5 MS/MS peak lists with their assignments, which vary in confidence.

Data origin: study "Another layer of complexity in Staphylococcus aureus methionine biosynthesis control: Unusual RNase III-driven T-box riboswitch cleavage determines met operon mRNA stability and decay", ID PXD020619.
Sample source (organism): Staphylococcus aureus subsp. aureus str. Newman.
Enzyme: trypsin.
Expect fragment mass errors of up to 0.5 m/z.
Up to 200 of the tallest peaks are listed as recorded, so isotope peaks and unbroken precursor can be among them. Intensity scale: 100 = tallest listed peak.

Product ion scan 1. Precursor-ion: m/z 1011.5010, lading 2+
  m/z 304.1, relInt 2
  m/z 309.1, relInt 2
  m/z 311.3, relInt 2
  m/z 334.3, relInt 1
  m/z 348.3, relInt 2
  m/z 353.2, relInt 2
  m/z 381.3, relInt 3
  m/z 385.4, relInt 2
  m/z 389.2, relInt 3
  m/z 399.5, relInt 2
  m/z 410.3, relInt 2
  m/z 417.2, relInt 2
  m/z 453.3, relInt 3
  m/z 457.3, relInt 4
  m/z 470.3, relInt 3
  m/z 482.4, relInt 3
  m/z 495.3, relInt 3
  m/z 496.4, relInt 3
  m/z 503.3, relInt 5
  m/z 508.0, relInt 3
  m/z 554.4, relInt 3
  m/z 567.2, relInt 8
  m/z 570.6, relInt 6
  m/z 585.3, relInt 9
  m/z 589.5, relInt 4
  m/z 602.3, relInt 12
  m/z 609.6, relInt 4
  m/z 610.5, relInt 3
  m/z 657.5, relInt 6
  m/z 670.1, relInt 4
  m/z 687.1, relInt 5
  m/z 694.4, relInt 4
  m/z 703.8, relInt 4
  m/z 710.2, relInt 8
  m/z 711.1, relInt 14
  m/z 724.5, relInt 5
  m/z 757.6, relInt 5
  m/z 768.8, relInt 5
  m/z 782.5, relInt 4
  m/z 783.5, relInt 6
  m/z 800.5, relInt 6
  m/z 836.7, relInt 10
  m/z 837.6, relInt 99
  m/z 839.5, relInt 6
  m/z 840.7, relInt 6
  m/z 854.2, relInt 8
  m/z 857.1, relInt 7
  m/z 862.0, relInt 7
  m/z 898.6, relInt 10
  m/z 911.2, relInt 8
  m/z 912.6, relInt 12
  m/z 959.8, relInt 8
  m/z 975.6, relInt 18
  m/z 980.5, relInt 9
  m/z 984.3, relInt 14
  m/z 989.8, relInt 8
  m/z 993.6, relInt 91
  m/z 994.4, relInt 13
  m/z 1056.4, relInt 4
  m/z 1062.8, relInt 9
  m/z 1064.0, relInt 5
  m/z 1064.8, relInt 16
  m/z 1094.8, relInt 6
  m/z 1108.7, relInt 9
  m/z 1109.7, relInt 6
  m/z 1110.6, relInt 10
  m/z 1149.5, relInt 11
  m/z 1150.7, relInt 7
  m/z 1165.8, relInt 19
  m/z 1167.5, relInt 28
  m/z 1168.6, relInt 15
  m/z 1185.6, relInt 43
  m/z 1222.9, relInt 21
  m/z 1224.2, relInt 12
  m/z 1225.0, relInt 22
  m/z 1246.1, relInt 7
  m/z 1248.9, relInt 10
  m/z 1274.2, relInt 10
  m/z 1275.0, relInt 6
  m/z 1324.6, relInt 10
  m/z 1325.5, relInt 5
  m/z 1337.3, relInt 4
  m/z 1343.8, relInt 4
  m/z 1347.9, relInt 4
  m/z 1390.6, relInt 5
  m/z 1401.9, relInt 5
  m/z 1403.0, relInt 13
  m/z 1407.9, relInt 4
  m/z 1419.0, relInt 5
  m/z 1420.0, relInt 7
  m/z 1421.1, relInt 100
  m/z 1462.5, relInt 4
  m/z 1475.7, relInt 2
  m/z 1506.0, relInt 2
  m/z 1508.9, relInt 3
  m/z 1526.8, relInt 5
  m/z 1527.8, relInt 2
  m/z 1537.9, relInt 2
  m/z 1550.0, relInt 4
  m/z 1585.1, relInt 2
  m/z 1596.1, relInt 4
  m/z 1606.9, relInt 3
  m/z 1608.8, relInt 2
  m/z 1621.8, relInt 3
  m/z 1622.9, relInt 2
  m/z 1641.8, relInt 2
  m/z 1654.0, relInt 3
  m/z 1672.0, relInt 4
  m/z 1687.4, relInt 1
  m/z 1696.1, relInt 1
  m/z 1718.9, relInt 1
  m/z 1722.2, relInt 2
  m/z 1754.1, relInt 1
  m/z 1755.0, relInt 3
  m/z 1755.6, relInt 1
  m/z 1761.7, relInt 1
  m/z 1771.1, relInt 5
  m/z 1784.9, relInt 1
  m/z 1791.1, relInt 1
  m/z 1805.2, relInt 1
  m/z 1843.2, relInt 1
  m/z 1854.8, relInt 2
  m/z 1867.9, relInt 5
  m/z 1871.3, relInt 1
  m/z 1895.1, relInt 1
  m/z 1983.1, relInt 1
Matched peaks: 381.3 (y3 +ILK(+8)), 609.6 (y5 +LD), 837.6 (y7 +PM), 993.6 (y9 +GV), 1064.8 (y10 +A), 1165.8 (y11 +T), 1222.9 (y12 +G), 1421.1 (y14 +PT), 711.1 (y14²⁺), 1550.0 (y15 +E), 1606.9 (y16 +G), 602.3 (b6), 800.5 (b8 +PT), 1185.6 (b13), 1526.8 (b16 +PML), 1641.8 (b17 +D), 1755.0 (b18 +I), 1867.9 (b19 +L), 975.6 (y9-H2O), 1403.0 (y14-H2O), 585.3 (b6-NH3), 782.5 (b8-H2O), 783.5 (b8-NH3), 839.5 (b9-H2O), 1167.5 (b13-H2O), 1508.9 (b16-H2O), 994.4 (y9 M+1), 1527.8 (b16 M+1)
Putative peptide: ANDDGEPTGTAGVPMLDILK(+8)
P(correct): 0.99
Modified residues: a heavy SILAC label on K20
Chemical formula: C79[13C]6H140N20[15N]2O32S
Protein's organism: Staphylococcus aureus

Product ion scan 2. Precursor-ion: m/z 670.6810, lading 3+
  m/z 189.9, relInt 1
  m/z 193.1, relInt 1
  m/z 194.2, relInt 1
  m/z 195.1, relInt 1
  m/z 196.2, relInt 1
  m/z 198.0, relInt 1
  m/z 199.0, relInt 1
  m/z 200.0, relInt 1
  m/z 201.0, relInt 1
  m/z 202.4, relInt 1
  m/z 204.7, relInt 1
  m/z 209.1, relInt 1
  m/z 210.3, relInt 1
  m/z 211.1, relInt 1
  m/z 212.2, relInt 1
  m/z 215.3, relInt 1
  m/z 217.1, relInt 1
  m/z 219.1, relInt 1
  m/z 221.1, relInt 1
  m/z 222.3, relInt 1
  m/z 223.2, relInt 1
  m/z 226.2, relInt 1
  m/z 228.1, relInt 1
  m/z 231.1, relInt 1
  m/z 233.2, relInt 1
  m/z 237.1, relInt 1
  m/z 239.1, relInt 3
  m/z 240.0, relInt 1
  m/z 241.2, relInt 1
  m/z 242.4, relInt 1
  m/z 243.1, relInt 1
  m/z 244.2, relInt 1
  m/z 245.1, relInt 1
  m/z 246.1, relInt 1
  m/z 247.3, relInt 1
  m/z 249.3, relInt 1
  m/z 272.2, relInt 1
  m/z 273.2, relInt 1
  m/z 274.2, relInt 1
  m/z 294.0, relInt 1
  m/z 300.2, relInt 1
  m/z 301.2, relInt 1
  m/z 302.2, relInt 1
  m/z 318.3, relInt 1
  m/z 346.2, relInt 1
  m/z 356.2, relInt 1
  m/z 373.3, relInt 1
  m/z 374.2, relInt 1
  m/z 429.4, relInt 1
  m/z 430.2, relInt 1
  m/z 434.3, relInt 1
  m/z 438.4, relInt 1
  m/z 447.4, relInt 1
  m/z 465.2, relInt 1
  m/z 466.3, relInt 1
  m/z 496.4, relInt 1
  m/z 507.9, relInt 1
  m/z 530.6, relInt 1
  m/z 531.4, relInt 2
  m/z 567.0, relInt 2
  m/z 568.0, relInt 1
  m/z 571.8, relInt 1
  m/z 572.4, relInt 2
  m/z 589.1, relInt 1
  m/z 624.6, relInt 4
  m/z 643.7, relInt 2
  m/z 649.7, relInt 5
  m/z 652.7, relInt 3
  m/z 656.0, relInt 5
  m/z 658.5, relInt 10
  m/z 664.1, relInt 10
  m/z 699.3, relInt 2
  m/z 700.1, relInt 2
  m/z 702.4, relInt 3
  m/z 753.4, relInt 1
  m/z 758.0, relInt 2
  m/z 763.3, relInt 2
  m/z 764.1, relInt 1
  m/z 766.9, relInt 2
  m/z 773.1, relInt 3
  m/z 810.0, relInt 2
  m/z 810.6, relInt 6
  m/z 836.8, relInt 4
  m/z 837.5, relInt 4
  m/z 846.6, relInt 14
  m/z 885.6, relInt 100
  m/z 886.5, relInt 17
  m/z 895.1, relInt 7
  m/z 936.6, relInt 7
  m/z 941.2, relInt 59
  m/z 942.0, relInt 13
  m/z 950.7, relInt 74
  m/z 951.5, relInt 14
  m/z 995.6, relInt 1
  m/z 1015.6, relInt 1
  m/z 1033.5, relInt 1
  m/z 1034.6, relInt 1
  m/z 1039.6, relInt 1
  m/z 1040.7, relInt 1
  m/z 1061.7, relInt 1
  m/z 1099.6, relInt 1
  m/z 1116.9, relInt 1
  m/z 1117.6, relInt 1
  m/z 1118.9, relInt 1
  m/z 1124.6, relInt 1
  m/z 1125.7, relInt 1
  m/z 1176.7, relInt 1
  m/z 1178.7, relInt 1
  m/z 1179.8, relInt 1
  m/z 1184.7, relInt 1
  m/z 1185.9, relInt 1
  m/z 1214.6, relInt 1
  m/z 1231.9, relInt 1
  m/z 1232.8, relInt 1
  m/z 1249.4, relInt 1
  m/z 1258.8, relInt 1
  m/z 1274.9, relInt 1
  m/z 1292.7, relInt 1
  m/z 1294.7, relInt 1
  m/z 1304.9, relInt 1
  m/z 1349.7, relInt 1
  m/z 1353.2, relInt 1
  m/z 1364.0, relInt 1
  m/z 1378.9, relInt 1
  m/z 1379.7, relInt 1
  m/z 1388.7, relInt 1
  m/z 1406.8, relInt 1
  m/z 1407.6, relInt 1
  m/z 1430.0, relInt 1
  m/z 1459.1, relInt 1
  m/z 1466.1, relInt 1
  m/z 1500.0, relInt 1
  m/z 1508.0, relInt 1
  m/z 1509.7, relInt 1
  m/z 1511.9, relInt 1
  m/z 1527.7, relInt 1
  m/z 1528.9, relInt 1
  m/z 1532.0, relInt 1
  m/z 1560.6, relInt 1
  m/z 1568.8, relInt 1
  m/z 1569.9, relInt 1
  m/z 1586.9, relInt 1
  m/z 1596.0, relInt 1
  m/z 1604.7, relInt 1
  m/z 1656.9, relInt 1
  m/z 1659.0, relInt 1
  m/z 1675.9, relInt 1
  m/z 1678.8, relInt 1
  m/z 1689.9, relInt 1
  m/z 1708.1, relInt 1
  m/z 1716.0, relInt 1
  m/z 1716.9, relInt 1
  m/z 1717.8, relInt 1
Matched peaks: 652.7 (y11²⁺), 702.4 (y12²⁺ +V), 810.6 (y14²⁺ +SE), 941.2 (y16²⁺ +YV), 624.6 (y6-H2O)
Putative peptide: QYVSEVQDWPK(+8)PGVSFK(+8)
P(correct): 0.90
Modified residues: a heavy SILAC label on K11 and a heavy SILAC label on K17
Chemical formula: C81[13C]12H136N18[15N]4O27
Protein's organism: Staphylococcus aureus

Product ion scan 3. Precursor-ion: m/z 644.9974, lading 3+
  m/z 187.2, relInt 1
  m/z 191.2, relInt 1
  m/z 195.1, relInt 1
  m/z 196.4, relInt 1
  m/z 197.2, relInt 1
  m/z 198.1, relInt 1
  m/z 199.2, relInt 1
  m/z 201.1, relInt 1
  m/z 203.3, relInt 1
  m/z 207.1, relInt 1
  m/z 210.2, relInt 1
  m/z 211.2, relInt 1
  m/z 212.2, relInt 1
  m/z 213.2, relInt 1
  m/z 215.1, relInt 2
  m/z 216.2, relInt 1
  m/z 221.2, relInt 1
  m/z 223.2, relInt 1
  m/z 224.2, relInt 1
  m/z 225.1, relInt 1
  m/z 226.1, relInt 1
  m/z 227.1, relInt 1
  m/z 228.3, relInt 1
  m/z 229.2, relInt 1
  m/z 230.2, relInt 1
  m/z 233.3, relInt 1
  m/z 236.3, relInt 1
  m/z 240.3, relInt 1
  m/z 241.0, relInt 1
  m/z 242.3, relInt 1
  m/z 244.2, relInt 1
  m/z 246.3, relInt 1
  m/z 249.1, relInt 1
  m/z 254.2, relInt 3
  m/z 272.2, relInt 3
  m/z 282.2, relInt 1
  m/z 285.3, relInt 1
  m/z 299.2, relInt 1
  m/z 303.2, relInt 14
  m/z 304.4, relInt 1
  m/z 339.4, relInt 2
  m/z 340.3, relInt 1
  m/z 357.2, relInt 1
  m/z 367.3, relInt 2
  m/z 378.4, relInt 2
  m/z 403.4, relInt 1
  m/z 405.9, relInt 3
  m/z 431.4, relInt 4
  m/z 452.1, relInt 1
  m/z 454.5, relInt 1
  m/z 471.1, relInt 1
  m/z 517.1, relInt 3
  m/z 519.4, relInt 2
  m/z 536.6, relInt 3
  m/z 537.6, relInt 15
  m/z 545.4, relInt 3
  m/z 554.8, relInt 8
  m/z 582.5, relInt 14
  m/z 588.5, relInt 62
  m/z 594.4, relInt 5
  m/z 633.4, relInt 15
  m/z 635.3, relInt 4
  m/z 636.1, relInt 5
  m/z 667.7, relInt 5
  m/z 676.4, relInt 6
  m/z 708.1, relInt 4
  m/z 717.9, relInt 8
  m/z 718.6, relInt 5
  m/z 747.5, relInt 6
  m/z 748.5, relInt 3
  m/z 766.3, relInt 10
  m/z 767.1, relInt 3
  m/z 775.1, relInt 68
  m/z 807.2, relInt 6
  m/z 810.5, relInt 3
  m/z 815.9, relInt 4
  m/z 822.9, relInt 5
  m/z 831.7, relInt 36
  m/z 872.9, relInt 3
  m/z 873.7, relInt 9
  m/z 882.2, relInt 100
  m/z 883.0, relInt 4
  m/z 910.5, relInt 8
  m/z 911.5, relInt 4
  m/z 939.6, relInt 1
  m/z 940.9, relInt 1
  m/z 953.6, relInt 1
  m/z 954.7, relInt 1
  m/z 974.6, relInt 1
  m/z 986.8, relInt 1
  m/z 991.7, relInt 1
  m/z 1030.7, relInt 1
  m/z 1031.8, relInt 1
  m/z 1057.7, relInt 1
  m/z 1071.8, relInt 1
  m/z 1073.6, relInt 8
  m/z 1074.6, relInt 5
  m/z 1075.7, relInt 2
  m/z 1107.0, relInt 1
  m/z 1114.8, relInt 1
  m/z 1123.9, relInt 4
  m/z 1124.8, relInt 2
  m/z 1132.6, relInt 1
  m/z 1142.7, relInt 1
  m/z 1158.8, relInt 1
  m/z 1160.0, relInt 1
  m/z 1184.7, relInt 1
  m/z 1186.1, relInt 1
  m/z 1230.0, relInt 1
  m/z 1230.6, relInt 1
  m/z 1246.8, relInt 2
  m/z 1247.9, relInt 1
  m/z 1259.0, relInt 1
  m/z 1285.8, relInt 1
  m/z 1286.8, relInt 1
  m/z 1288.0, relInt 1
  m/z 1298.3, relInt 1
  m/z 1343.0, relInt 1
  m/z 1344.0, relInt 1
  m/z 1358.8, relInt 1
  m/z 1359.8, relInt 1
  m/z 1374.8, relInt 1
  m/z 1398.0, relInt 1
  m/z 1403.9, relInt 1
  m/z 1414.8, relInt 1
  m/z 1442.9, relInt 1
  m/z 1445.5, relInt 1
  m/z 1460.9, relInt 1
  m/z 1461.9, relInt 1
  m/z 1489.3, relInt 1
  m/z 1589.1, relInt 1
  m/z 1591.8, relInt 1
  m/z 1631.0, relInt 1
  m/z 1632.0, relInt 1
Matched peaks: 303.2 (y2 +KR), 810.5 (y6), 405.9 (y6²⁺), 667.7 (y10²⁺), 717.9 (y11²⁺ +T), 775.1 (y12²⁺ +N), 517.1 (y12³⁺), 831.7 (y13²⁺ +I), 554.8 (y13³⁺), 882.2 (y14²⁺ +T), 588.5 (y14³⁺), 272.2 (b3 +GIT), 708.1 (b12²⁺), 815.9 (b14²⁺ +TD), 872.9 (y14-H2O²⁺), 254.2 (b3-H2O), 367.3 (b4-H2O), 582.5 (y14-H2O³⁺ or b6-H2O), 766.3 (y12-H2O²⁺ or y12-NH3²⁺)
Putative peptide: GITINTSH(cam)IEYQTDKR
P(correct): 0.55
Other candidates: GITINTSHIE(cam)YQTDKR (0.20)

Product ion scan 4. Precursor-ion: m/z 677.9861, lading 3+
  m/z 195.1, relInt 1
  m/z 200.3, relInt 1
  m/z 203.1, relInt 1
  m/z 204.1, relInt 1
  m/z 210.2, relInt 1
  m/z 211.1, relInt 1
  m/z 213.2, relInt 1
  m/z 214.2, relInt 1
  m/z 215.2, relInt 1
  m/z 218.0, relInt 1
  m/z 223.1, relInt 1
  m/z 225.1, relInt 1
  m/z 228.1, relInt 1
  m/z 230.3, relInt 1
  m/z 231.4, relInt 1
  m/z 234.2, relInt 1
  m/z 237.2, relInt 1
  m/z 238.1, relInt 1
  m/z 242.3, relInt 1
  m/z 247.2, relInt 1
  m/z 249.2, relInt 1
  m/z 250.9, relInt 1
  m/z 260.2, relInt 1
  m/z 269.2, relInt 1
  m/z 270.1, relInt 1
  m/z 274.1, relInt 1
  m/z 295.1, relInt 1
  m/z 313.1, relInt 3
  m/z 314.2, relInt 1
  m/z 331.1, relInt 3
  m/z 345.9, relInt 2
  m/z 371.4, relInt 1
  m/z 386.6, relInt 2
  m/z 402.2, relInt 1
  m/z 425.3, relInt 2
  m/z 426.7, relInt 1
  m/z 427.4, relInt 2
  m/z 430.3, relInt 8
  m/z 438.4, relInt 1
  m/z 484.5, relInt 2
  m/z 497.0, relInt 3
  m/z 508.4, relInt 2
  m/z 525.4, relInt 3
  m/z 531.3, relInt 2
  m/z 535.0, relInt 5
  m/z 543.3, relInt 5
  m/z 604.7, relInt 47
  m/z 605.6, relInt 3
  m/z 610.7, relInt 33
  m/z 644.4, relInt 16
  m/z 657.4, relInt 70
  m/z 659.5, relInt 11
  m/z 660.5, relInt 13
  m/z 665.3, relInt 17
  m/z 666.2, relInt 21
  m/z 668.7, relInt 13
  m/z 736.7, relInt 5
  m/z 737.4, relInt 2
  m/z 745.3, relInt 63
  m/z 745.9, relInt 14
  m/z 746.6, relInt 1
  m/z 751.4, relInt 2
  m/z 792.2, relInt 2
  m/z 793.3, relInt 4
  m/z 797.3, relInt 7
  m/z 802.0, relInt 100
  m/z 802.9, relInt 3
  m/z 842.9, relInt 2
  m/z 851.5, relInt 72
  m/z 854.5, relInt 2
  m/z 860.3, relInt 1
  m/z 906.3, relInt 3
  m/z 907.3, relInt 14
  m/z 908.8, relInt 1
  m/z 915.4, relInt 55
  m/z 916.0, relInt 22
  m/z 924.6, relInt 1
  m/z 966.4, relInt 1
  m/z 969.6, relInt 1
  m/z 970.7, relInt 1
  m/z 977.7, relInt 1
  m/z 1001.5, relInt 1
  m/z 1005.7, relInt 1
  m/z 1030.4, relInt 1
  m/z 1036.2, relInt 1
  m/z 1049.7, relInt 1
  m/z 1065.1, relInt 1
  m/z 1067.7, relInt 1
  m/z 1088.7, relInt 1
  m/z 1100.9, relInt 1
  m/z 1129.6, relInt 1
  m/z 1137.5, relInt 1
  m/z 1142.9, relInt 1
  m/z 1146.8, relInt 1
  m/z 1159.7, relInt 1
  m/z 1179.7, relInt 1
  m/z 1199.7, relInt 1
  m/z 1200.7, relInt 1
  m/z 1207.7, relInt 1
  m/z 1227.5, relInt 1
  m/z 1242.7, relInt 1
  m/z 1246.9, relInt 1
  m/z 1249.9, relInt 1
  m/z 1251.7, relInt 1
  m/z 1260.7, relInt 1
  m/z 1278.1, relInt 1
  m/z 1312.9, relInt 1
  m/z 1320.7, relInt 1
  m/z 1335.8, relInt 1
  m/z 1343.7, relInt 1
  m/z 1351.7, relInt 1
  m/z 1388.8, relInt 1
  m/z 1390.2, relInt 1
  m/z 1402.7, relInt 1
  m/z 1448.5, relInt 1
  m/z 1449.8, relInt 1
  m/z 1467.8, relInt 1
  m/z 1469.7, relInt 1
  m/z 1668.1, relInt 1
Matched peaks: 665.3 (y11²⁺), 745.3 (y12²⁺ +C(cam)), 802.0 (y13²⁺ +I), 535.0 (y13³⁺), 851.5 (y14²⁺ +V), 915.4 (y15²⁺ +Q), 610.7 (y15³⁺), 644.4 (y16³⁺ +T), 331.1 (b3 +TTQ), 430.3 (b4 +V), 543.3 (b5 +I), 906.3 (y15-H2O²⁺), 907.3 (y15-NH3²⁺), 604.7 (y15-H2O³⁺), 313.1 (b3-H2O), 525.4 (b5-H2O)
Putative peptide: TTQVIC(cam)SNC(cam)DYK(+8)EAAQK(+8)
P(correct): 0.99
Modified residues: carbamidomethylation on C6, carbamidomethylation on C9, a heavy SILAC label on K12 and a heavy SILAC label on K17
Chemical formula: C70[13C]12H134N20[15N]4O31S2

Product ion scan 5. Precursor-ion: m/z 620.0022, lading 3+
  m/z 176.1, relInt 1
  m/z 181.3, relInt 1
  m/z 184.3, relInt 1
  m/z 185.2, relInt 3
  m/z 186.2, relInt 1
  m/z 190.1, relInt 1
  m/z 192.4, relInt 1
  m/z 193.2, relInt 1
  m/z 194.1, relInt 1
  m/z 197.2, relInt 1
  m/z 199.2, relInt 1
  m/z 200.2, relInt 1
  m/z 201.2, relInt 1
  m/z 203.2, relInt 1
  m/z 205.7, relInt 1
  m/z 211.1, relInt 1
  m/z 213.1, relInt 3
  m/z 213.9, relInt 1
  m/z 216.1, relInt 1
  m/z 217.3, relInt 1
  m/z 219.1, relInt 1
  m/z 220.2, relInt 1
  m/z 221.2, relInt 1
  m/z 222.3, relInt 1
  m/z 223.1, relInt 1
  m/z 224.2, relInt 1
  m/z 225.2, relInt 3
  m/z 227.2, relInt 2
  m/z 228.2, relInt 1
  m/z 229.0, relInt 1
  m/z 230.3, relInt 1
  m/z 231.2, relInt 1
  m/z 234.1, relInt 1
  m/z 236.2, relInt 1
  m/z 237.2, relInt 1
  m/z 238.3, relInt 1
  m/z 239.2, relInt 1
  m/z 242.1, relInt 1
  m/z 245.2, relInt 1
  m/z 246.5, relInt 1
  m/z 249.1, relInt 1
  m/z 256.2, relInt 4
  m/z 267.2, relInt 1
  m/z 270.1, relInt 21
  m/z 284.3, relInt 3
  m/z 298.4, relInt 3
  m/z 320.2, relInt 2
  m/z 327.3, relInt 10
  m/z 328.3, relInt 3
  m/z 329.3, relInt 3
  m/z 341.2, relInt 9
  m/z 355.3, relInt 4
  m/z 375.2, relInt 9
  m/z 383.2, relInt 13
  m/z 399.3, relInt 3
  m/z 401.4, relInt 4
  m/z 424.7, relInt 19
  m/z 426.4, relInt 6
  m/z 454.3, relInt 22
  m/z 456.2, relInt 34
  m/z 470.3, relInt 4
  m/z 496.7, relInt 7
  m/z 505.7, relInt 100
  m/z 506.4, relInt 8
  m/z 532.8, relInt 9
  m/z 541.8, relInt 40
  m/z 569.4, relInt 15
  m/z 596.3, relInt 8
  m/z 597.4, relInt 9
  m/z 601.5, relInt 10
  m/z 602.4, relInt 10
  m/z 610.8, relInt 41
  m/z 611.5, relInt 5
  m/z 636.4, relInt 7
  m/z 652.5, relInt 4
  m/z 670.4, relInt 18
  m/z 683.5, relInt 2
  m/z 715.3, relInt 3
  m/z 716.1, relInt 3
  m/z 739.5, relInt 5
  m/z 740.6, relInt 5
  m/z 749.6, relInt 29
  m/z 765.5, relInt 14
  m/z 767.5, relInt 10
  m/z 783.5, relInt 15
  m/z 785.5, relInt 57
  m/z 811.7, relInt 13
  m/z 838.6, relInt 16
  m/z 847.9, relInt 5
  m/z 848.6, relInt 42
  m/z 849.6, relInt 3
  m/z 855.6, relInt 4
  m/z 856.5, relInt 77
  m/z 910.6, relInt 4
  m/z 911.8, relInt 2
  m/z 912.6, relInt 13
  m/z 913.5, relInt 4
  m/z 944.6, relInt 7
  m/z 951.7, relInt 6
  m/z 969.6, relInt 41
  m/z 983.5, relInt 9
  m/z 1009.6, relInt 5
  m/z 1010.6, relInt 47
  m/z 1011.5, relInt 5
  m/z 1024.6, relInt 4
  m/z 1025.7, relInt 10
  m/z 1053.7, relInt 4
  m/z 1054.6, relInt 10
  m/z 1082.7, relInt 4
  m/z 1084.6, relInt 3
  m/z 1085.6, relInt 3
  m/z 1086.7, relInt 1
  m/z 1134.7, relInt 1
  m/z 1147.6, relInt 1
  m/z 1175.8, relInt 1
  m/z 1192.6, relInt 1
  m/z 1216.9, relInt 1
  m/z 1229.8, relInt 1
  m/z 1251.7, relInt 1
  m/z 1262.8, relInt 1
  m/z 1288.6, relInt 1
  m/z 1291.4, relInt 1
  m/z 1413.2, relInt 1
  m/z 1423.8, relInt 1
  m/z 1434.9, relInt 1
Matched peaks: 185.2 (y1 +R(+10)), 596.3 (y5), 1010.6 (y9), 505.7 (y9²⁺), 636.4 (b6), 749.6 (b7 +L), 375.2 (b7²⁺), 848.6 (b8 +V), 424.7 (b8²⁺), 849.6 (b8 M+1), 1011.5 (y9 M+1)
Putative peptide: R(+10)LGEVALVPDDSPISNR(+10)
P(correct): 0.98
Modified residues: a heavy SILAC label on R1 and a heavy SILAC label on R17
Chemical formula: C66[13C]12H132N16[15N]8O27
Protein's organism: Staphylococcus aureus